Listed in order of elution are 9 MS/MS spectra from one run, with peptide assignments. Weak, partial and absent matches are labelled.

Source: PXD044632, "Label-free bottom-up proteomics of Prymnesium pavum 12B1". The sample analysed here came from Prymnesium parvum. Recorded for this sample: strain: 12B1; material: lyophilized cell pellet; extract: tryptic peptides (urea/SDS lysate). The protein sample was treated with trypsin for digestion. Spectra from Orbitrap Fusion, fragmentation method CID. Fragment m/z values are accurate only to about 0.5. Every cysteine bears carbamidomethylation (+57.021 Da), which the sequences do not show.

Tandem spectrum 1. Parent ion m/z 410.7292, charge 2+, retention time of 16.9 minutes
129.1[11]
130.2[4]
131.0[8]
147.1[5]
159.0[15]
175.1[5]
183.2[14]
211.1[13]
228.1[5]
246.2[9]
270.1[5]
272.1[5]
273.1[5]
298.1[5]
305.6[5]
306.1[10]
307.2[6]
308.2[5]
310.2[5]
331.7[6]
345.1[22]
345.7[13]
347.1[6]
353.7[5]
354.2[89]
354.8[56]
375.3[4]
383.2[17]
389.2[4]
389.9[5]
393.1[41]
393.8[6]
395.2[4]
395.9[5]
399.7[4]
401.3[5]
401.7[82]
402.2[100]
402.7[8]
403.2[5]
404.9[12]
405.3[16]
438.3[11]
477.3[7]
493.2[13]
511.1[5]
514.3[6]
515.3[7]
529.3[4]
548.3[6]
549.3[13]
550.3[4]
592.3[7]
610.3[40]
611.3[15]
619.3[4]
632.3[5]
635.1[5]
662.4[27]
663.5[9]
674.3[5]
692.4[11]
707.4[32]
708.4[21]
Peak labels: 402.2 -> precursor-H2O 2+, 354.2 -> y6 2+, 610.3 -> y5, 707.4 -> y6, 383.2 -> b4, 611.3 -> y5 isotope, 183.2 -> a2, 211.1 -> b2, 129.1 -> y1-H2O, 438.3 -> y3, 306.1 -> y5 2+, 592.3 -> y5-H2O, 147.1 -> y1, 310.2 -> y2, 674.3 -> b6
Sequence: LPGDKYK
Match probability: 0.65
Also possible: none found

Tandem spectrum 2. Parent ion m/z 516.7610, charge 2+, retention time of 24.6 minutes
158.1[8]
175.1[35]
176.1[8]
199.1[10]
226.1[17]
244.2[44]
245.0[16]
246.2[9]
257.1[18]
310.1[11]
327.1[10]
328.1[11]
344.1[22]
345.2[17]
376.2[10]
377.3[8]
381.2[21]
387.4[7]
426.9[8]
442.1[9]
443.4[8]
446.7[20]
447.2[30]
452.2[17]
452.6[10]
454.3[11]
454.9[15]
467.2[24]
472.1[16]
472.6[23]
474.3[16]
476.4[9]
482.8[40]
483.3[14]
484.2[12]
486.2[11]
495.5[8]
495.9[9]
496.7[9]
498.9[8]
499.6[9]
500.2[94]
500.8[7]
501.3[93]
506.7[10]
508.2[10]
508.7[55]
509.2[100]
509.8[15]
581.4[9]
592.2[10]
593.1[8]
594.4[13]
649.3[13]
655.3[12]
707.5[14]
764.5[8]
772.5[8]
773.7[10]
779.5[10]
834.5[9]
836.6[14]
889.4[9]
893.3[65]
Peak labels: none made
Sequence: no confident match

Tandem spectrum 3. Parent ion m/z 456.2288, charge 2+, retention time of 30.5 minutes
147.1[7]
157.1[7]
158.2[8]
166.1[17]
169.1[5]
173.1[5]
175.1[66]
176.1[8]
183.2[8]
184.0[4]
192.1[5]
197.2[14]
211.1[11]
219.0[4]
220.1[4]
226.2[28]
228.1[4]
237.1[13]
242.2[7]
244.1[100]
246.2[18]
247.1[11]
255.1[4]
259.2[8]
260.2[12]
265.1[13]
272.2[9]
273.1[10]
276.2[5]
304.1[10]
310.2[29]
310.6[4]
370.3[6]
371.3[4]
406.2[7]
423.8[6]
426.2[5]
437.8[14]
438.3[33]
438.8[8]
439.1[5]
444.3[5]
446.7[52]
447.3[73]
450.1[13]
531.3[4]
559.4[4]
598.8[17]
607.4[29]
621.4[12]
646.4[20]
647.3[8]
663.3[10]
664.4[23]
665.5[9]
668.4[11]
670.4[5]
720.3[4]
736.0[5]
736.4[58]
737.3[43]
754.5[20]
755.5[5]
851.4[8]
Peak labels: none made
Sequence: unassigned

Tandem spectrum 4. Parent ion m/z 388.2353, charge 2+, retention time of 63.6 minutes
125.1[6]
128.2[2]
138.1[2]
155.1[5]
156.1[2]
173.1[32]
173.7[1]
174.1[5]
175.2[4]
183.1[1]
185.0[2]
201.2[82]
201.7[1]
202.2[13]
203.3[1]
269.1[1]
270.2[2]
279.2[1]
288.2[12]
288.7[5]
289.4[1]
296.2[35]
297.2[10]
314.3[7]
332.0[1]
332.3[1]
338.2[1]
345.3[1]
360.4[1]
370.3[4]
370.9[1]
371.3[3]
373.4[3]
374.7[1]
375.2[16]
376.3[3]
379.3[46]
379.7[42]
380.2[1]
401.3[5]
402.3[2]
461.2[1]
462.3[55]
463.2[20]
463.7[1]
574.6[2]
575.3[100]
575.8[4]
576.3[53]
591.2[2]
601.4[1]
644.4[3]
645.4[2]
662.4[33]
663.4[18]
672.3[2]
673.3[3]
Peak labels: 575.3 -> y5, 201.2 -> b2, 462.3 -> y4, 379.3 -> precursor-H2O 2+, 296.2 -> b3-H2O, 662.4 -> y6, 173.1 -> a2, 463.2 -> y4 isotope, 663.4 -> y6 isotope, 375.2 -> y3, 288.2 -> y2, 314.3 -> b3, 401.3 -> b4, 376.3 -> y3 isotope, 373.4 -> a4, 644.4 -> y6-H2O, 270.2 -> y2-H2O
Sequence: LSLSSLR
Match probability: 0.90
Also possible: none found
Modifications: none
Calculated monoisotopic mass: 774.4600 Da
Precursor error: -5.0 ppm
Bonds covered: 5 of 6
Taxon: Prymnesium parvum
Residues whose order the peaks leave open: L6-R7

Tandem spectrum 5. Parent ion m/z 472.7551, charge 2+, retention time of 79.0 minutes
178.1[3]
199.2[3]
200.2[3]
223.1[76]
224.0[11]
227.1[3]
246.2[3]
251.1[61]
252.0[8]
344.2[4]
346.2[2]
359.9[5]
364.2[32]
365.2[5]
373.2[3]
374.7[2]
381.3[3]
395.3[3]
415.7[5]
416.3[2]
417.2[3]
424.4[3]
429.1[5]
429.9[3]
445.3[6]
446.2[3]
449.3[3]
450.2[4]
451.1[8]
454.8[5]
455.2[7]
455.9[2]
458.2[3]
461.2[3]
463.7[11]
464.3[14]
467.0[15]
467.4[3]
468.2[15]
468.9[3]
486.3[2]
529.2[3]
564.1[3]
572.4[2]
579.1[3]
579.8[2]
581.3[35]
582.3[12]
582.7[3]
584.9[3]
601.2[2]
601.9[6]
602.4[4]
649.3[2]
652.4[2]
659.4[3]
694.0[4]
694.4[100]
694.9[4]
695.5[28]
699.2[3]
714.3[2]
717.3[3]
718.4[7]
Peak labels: 694.4 -> y6, 223.1 -> a2, 251.1 -> b2, 581.3 -> y5, 364.2 -> b3, 468.2 -> y4, 582.3 -> y5 isotope, 463.7 -> precursor-H2O 2+, 365.2 -> b3 isotope, 450.2 -> y4-H2O, 346.2 -> b3-H2O
Sequence: SYLLSSFK
Match probability: 0.85
Also possible: none found
Modifications: none
Calculated monoisotopic mass: 943.5015 Da
Precursor error: -6.2 ppm
Bonds covered: 3 of 7
Taxon: Prymnesium parvum
Residues whose order the peaks leave open: S1-Y2, S5-K8

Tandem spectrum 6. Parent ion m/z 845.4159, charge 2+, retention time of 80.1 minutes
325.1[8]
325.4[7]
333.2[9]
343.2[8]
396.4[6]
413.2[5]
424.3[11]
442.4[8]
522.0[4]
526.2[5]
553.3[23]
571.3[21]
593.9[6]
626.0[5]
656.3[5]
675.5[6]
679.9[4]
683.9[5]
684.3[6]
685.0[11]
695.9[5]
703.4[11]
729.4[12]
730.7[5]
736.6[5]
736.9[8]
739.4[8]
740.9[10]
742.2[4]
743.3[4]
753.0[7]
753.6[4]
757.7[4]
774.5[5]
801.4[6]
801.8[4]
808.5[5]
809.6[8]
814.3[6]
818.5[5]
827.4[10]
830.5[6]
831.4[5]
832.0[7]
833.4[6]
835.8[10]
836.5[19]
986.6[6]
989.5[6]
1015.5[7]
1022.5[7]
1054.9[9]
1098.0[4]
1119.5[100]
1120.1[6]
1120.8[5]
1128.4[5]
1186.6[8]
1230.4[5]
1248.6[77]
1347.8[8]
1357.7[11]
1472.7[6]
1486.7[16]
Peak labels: none made
Sequence: none found

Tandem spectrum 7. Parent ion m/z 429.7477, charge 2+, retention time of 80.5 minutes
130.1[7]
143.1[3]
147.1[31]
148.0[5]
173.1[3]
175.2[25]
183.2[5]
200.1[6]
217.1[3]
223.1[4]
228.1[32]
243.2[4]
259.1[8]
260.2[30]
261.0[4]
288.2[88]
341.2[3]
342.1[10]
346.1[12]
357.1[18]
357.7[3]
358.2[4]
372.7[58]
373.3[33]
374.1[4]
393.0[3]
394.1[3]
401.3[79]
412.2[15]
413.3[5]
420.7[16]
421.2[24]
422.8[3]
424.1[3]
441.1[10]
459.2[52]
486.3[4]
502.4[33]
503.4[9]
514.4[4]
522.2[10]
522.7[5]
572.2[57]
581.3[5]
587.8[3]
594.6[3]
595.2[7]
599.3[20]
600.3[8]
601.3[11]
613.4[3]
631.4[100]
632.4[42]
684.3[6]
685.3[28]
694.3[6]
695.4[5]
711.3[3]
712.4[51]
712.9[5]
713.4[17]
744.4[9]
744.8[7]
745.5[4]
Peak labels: 631.4 -> y5, 401.3 -> y7 2+, 372.7 -> y6 2+, 712.4 -> b7, 632.4 -> y5 isotope, 502.4 -> y4, 373.3 -> y3, 228.1 -> b3, 147.1 -> y1, 260.2 -> y2, 599.3 -> b6, 357.1 -> b4, 420.7 -> precursor-H2O 2+, 503.4 -> y4 isotope, 744.4 -> y6, 600.3 -> b6 isotope, 130.1 -> y1-NH3, 694.3 -> b7-H2O, 200.1 -> a3, 581.3 -> b6-H2O, 486.3 -> b5, 374.1 -> y3 isotope, 613.4 -> y5-H2O
Sequence: GGLEELLK
Match probability: 0.98
Also possible: none found
Modifications: none
Calculated monoisotopic mass: 857.4858 Da
Precursor error: -5.8 ppm
Bonds covered: 7 of 7
Taxon: Prymnesium parvum
Residues whose order the peaks leave open: none

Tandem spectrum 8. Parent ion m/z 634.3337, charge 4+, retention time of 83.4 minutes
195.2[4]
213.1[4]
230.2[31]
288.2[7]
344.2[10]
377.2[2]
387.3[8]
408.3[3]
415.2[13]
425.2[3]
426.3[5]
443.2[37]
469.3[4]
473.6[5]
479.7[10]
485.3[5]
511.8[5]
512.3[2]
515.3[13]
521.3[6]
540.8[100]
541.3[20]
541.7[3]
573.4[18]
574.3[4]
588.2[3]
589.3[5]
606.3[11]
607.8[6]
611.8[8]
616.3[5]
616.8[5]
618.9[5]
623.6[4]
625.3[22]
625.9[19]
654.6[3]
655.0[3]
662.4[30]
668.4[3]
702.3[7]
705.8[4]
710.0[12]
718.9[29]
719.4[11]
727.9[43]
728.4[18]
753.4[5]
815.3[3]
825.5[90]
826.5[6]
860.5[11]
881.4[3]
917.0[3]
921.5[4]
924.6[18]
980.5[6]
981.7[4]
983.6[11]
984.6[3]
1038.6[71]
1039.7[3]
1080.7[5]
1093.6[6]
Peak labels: 540.8 -> y10 2+, 727.9 -> b13 2+, 718.9 -> b13-H2O 2+, 573.4 -> y5, 860.5 -> b16 2+, 983.6 -> y9, 611.8 -> b17 3+, 702.3 -> y6, 1080.7 -> y10, 574.3 -> y5 isotope, 921.5 -> b8, 917.0 -> b17 2+, 408.3 -> y7 2+, 984.6 -> y9 isotope, 815.3 -> y7, 377.2 -> y3
Sequence: IFLHHSSVPFSTTPPALEPVTEK
Match probability: 0.90
Also possible: none found
Modifications: none
Calculated monoisotopic mass: 2533.3217 Da
Precursor error: -6.3 ppm
Bonds covered: 7 of 22
Taxon: Prymnesium parvum
Residues whose order the peaks leave open: I1-V8, P9-T13, P15-A16, P19-V20, T21-K23

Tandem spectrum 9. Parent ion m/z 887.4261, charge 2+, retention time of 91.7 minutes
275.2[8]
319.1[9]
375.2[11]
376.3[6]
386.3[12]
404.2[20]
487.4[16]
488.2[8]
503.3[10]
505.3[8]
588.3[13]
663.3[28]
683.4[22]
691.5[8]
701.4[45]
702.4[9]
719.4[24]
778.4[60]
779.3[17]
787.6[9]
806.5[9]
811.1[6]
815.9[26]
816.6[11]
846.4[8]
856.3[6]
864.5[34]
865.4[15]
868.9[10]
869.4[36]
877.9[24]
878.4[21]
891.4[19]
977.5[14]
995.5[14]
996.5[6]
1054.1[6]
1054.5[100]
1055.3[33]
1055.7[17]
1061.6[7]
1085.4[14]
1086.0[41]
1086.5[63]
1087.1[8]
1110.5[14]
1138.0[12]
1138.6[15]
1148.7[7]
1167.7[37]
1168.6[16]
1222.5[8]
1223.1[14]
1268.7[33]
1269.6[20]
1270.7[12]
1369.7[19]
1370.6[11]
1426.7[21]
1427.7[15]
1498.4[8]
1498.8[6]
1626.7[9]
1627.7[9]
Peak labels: none made
Sequence: unidentified